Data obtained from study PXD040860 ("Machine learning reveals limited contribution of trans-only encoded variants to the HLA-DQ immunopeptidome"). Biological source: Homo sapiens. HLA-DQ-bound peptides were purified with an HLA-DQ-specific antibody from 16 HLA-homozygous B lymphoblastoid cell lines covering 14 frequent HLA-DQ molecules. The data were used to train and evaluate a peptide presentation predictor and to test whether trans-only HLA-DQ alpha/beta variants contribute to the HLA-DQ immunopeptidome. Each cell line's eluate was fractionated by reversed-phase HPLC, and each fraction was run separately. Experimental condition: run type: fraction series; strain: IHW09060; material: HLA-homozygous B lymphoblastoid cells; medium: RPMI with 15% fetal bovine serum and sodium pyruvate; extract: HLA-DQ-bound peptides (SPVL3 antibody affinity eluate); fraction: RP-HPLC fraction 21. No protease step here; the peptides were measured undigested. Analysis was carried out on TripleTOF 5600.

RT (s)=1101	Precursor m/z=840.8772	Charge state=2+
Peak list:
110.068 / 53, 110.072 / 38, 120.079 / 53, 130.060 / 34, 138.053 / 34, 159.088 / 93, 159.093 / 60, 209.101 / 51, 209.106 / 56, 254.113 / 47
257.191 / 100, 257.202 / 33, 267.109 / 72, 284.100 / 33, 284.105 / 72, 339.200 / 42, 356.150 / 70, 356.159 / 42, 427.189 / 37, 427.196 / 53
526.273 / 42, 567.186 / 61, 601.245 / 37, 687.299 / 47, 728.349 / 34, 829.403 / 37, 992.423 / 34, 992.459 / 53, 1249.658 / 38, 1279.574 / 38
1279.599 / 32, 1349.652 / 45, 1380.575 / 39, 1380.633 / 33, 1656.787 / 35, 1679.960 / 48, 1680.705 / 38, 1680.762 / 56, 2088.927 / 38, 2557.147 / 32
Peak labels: y3 (356.159) | y4 (427.196) | y5 (526.273) | y7 (728.349) | y8 (829.403) | y9 (992.459) | y12 (1279.574) | y13 (1380.633) | b2-17 (284.105) | prec (1680.762) | H immonium (110.072) | W immonium (159.093)
Sequence: WNTGETYTCVVAHEA, probability 99%
Monoisotopic mass: 1679.7250 Da | Precursor mass error: +8.8 ppm | Cleavages seen: 8 of 14 | Source protein: Immunoglobulin heavy constant mu (IGHM, P01871) | Order not shown by the fragments: W1-N2, G4-T6, C9-V10, H13-A15